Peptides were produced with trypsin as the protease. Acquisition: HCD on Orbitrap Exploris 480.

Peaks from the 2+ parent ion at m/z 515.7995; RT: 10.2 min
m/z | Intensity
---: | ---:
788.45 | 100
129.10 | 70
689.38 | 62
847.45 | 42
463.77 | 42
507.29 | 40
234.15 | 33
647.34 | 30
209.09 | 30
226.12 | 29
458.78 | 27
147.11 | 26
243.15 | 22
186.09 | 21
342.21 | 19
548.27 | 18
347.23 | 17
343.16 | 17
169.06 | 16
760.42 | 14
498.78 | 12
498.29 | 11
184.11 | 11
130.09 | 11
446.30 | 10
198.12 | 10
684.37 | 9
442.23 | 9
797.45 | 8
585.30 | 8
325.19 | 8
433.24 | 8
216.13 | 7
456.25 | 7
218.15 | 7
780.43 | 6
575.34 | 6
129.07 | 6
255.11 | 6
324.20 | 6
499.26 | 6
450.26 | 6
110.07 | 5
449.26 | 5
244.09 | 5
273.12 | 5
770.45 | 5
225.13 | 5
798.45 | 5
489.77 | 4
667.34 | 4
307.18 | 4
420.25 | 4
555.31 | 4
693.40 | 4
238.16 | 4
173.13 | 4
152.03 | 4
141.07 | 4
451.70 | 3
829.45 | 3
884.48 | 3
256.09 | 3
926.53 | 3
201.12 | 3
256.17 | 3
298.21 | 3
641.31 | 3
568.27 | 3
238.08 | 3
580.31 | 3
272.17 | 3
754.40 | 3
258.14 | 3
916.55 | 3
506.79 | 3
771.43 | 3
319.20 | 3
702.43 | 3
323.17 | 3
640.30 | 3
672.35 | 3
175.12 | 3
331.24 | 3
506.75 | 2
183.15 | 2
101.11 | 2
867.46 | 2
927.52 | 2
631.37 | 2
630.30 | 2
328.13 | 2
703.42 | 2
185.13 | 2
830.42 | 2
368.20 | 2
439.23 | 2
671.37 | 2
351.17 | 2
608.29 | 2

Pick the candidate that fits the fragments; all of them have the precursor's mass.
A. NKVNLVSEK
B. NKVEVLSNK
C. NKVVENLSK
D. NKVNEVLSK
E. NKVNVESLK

Candidate D, NKVNEVLSK.

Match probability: 99%
Peak identities:
101.11 Imm-K
129.10 y1-H2O
130.09 y1-NH3
147.11 y1
173.13 internal-LS-CO
201.12 internal-LS
216.13 y2-H2O
225.13 b2-H2O
226.12 b2-NH3
234.15 y2
243.15 b2
244.09 internal-NE
324.20 b3-H2O
325.19 b3-NH3
342.21 b3
343.16 internal-VNE
347.23 y3
439.23 b4-NH3
442.23 internal-VNEV
446.30 y4
450.26 y8-NH3++
456.25 internal-NEVL
458.78 y8++
506.79 prec-H2O++
507.29 prec-NH3++
568.27 b5-NH3
575.34 y5
585.30 b5
667.34 b6-NH3
671.37 y6-H2O
672.35 y6-NH3
684.37 b6
689.38 y6
770.45 y7-H2O
771.43 y7-NH3
780.43 b7-NH3
788.45 y7
797.45 b7
867.46 b8-NH3
884.48 b8
916.55 y8
Apparently also in the isolation window: GQSLVDNTAK, charge 2, m/z 516.77; its peaks: b2 186.09, y2 218.15, b3 273.12, y3 319.20, y4 433.24, y5 548.27, y6 647.34, y7 760.42, y8 847.45